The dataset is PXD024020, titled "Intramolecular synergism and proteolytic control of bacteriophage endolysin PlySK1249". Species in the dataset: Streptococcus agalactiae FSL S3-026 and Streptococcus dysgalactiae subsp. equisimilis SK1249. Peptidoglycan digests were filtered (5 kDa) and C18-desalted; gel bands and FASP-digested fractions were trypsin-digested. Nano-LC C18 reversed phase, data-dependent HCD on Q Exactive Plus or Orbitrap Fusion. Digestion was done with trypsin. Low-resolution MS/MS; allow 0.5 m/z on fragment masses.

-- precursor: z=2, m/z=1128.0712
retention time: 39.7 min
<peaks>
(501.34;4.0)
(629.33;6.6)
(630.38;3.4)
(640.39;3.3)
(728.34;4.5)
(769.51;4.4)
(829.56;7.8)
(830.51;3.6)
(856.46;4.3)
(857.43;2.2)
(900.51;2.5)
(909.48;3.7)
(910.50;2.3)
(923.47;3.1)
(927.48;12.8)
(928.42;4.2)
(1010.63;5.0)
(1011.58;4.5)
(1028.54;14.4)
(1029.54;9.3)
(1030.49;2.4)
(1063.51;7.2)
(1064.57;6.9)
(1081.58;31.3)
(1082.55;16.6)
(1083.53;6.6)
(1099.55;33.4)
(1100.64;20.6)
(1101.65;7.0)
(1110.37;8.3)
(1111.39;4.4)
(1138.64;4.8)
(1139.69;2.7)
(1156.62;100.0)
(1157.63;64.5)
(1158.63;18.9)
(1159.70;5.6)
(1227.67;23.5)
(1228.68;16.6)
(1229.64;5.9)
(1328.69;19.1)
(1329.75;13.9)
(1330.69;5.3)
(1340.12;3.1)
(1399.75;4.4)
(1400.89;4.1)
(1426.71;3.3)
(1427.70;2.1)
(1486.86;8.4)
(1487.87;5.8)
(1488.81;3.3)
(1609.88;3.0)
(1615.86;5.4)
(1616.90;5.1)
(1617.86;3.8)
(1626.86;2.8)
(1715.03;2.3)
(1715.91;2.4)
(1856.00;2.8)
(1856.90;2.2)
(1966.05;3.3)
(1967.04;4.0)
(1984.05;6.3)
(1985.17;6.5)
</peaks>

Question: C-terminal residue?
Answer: Arginine, i.e. R.

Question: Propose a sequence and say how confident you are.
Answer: AQAAAQVESATAPTETVQTQPR
Confidence in the match: 0.99

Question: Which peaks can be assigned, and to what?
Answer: 501.34 -> y4, 629.33 -> y5, 728.34 -> y6, 829.56 -> y7, 1156.62 -> y10, 1227.67 -> y11, 1328.69 -> y12, 1399.75 -> y13, 1486.86 -> y14, 1615.86 -> y15, 1715.03 -> y16, 640.39 -> b7, 769.51 -> b8, 856.46 -> b9, 927.48 -> b10, 1028.54 -> b11, 1099.55 -> b12, 1426.71 -> b15, 1626.86 -> b17, 1856.00 -> b19, 1984.05 -> b20, 1138.64 -> y10-H2O, 909.48 -> b10-H2O, 1010.63 -> b11-H2O, 1081.58 -> b12-H2O, 1609.88 -> b17-NH3, 1966.05 -> b20-H2O, 630.38 -> y5 13C, 830.51 -> y7 13C, 857.43 -> b9 13C, 928.42 -> b10 13C, 1029.54 -> b11 13C, 1100.64 -> b12 13C, 1157.63 -> y10 13C, 1228.68 -> y11 13C, 1329.75 -> y12 13C, 1400.89 -> y13 13C, 1427.70 -> b15 13C, 1487.87 -> y14 13C, 1616.90 -> y15 13C, 1715.91 -> y16 13C, 1856.90 -> b19 13C

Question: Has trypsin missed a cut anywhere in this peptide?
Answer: None present.

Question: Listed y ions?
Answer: y4, y5, y6, y7, y10, y11, y12, y13, y14, y15 and y16.